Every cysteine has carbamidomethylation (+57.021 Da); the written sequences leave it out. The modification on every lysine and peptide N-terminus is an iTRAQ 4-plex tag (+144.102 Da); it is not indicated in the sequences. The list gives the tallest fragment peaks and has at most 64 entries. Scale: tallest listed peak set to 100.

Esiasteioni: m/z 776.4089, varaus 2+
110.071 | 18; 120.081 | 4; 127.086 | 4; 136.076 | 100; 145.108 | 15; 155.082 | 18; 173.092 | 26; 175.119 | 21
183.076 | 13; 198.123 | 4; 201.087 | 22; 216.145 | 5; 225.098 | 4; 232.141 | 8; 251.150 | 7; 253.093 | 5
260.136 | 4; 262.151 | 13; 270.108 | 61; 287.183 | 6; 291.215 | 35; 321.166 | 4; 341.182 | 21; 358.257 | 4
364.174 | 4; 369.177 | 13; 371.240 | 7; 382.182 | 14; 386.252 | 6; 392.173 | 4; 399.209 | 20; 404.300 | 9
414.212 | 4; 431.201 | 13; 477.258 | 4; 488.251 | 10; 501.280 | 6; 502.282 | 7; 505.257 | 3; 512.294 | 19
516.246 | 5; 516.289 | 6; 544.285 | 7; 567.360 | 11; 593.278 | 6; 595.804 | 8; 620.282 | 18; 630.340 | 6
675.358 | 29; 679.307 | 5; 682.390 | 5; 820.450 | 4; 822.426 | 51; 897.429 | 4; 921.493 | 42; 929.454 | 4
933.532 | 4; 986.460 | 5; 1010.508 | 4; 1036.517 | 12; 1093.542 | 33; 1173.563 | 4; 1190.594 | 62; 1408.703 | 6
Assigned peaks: y1 +K = 291.215, y2 +L = 404.300, y3 +Y = 567.360, y4 +D = 682.390, b1 +S = 232.141, b2 +C = 392.173, b3 +L = 505.257, b4 +D = 620.282, a2 = 364.174, a3 = 477.258, immonium H = 110.071, immonium Y = 136.076, intact tag = 145.108
Match: SCLDLHDYLK, probability 99%
PTMs: only the fixed ones
Formula: C63[13C]6H110N16[15N]2O20S
Monoisotopic mass: 1550.8006 Da
Precursor error: +1.7 ppm
Matched intensity: 26%
Cleavages seen: 8 of 9
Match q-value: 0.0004
Source protein: Hyaluronidase-5 (Hyal5, Q812F3)
Observed mass: 1550.803 Da

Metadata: Species of origin: Mus musculus. Sample conditions: material: sperm; itraq mix: Cmtm4 knockout and wild type. For digestion, trypsin was used. The spectra were recorded on Q Exactive.